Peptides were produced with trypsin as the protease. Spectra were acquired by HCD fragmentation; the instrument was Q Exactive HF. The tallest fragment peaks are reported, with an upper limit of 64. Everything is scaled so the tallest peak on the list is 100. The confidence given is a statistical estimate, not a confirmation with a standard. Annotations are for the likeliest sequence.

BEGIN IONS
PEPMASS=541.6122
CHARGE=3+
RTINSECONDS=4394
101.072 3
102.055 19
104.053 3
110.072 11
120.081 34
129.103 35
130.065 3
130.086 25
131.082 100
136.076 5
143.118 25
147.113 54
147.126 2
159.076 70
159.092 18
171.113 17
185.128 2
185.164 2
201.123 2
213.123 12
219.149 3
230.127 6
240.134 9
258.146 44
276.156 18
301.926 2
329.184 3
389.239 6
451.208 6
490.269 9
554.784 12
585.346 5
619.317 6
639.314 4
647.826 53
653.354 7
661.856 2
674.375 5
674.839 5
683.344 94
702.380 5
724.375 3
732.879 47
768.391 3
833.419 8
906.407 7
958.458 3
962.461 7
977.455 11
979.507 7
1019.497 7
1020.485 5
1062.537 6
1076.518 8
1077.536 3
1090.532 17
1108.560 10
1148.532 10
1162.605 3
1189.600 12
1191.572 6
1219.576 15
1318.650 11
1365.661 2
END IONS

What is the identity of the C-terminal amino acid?
Residue: lysine (K).

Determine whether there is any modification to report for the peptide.
No, none to report.

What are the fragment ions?
131.082	a2
683.344	y11++
159.076	b2
147.113	y1
647.826	y10++
732.879	y12++
258.146	b3
129.103	y1-H2O
120.081	F immonium
130.086	y1-NH3
143.118	AV-CO internal
102.055	E immonium
276.156	y2
159.092	W immonium
171.113	AV internal
554.784	y9++
1108.560	y9
240.134	b3-H2O
490.269	y8++
1076.518	b9
979.507	y8
389.239	y3
674.839	y11-NH3++
639.314	y10-NH3++
329.184	b4
768.391	y13++
724.375	y12-NH3++
185.128	AL internal
1365.661	y11

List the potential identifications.
SAVAWEERFSALEK [99%]

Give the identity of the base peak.
mz=131.082; ion=a2; description=the first 2 residues (SA), charge 1+, minus CO

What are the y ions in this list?
y1, y2, y3, y8, y9, y10, y11, y12 and y13.

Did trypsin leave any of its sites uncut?
Yes, 1: after R8.